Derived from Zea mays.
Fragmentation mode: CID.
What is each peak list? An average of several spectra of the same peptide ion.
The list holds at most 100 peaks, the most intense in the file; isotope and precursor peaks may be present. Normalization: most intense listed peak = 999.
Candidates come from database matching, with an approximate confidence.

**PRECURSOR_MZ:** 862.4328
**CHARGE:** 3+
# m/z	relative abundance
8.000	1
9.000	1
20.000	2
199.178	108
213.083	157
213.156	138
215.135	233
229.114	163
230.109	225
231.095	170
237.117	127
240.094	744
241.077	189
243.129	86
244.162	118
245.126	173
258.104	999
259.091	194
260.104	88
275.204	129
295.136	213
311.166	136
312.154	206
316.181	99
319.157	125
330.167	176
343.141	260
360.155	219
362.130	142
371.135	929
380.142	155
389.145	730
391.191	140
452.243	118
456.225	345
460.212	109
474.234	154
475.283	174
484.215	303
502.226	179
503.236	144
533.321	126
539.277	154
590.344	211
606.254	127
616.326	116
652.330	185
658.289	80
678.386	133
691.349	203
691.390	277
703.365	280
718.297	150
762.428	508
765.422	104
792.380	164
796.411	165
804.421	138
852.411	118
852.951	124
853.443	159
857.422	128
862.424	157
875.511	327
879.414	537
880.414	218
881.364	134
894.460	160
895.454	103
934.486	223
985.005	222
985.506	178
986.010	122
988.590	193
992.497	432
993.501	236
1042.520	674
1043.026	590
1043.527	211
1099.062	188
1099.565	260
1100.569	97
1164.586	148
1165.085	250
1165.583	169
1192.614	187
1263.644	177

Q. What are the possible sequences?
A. {"EQMIDTYLNTLATVLGSMEEAKK": "98%"}

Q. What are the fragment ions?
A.
| m/z | ion |
|---|---|
| 275.204 | y(2) |
| 475.283 | y(4) |
| 879.414 | y(8) |
| 992.497 | y(9) |
| 1192.614 | y(11) |
| 1263.644 | y(12) |
| 796.411 | y(15)++ |
| 852.951 | y(16)++ |
| 934.486 | y(17)++ |
| 985.005 | y(18)++ |
| 1042.520 | y(19)++ |
| 1099.062 | y(20)++ |
| 1164.586 | y(21)++ |
| 258.104 | b(2) |
| 389.145 | b(3) |
| 502.226 | b(4) |
| 718.297 | b(6) |
| 881.364 | b(7) |
| 240.094 | b(2)-H2O |
| 241.077 | b(2)-NH3 |
| 371.135 | b(3)-H2O |
| 484.215 | b(4)-H2O |
| 230.109 | a(2) |
| 474.234 | a(4) |
| 862.424 | precursor+++ |
| 213.156 | VL internal |
| 215.135 | TL internal |
| 229.114 | ID internal |
| 231.095 | EE-CO internal |
| 245.126 | MI internal |
| 259.091 | EE internal |
| 260.104 | QM internal |
| 312.154 | IDT-H2O internal |
| 330.167 | IDT internal |
| 360.155 | MID internal |
| 362.130 | DTY-H2O internal |
| 380.142 | DTY internal |
| 391.191 | YLN internal |
| 853.443 | y(16)++ iso1 |
| 880.414 | y(8) iso1 |
| 985.506 | y(18)++ iso1 |
| 986.010 | y(18)++ iso2 |
| 993.501 | y(9) iso1 |
| 1043.026 | y(19)++ iso1 |
| 1043.527 | y(19)++ iso2 |
| 1099.565 | y(20)++ iso1 |
| 1165.085 | y(21)++ iso1 |
| 1165.583 | y(21)++ iso2 |